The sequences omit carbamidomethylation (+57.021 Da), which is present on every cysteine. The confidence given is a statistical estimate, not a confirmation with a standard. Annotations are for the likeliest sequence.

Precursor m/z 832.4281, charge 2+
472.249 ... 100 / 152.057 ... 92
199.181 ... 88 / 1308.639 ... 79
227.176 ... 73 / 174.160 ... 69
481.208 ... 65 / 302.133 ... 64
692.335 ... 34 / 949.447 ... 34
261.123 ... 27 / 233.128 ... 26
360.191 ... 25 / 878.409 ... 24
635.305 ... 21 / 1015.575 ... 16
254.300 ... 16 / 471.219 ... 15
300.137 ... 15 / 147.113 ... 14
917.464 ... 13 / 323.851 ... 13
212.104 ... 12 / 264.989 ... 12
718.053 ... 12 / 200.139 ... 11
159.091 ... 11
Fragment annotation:
ion	m/z
y1	147.113
immonium W	159.091
a2	199.181
internal PN	212.104
b2	227.176
internal PY-28	233.128
internal PY	261.123
internal PYV	360.191
y4	472.249
y5	635.305
y6	692.335
y7	878.409
y8	949.447
y11	1308.639
Sequence: IIEPYVAWGYPNNK
Assignment confidence: high, 99%
Error: +0.6 ppm; Bonds covered: 8 of 13; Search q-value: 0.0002; Protein: Large ribosomal subunit protein uL30 (rpl-7, O01802); Protein's organism: Caenorhabditis elegans; Observed mass: 1662.842 Da; Order not fixed by the main ion series: P4-V6, P11-N13

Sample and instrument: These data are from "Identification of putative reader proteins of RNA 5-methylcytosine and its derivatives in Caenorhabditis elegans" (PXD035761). Species sampled: Caenorhabditis elegans. The enzyme used for digestion was trypsin. The instrument used was Q Exactive. Note that fragments of known charge are reported as if singly charged.